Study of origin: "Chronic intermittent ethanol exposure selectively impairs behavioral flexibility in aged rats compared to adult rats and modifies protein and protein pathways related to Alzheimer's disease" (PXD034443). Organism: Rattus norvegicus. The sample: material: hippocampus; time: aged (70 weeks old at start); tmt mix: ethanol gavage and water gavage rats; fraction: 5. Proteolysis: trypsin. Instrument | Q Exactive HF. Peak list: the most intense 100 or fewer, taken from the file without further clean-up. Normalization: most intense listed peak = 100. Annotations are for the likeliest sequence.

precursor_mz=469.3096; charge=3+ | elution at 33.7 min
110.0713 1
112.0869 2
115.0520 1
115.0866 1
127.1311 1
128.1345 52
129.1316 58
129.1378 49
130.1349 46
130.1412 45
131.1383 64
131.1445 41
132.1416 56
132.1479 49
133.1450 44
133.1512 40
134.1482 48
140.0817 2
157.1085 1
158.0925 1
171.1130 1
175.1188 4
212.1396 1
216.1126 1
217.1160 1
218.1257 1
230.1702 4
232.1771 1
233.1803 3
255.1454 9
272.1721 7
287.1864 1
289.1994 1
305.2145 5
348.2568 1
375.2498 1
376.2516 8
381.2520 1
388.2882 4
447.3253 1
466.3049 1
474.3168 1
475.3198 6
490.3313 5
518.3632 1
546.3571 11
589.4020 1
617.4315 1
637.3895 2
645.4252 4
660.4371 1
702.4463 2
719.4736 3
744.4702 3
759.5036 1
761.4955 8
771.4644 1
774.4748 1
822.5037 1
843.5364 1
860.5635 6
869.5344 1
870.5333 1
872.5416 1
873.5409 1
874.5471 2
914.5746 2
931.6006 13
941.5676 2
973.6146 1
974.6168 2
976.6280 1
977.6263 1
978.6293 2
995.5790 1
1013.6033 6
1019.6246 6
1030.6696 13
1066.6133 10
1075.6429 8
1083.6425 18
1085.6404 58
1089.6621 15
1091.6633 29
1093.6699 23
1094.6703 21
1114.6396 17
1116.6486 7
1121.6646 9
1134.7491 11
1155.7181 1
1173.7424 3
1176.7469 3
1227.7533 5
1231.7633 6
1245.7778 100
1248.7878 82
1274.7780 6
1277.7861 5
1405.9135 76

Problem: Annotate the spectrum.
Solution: y_1 +R (175.1188) | y_2 +P (272.1721) | y_4 +GK(+304.21) (761.4955) | y_4²⁺ (381.2520) | y_5 +V (860.5635) | y_6 +A (931.6006) | y_6²⁺ (466.3049) | y_7 +V (1030.6696) | b_1 +(+304.21)-A (376.2516) | b_2 +V (475.3198) | b_3 +A (546.3571) | b_4 +V (645.4252) | b_5 +G (702.4463) | b_6 +K(+304.21) (1134.7491) | y_1-H2O (157.1085) | y_1-NH3 (158.0925) | y_2-NH3 (255.1454) | y_4-NH3 (744.4702) | y_5-NH3 (843.5364) | y_6-NH3 (914.5746) | a_1 (348.2568) | a_2 (447.3253) | a_3 (518.3632) | a_4 (617.4315) | p (1405.9135) | imm. R-NH3 (112.0869) | intact tag (305.2145) | reporter ion (127.1311) | reporter ion (128.1345) | reporter ion (129.1316) | reporter ion (129.1378) | reporter ion (130.1349) | reporter ion (130.1412) | reporter ion (131.1383) | reporter ion (131.1445) | reporter ion (132.1416) | reporter ion (132.1479) | reporter ion (133.1450) | reporter ion (133.1512) | reporter ion (134.1482)

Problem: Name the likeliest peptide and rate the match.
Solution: (+304.21)-AVAVGK(+304.21)PR
Assignment confidence: very strong, 99%

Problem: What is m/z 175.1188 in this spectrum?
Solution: The peak at m/z 175.1188 belongs to y_1, i.e. the last residue (R), charge 1+.

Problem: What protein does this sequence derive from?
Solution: Serine/threonine-protein phosphatase PGAM5, mitochondrial (Pgam5, Q562B5), residues 25 to 32.

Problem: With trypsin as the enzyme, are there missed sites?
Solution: None were missed.

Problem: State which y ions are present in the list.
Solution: y1, y2, y4, y5, y6 and y7.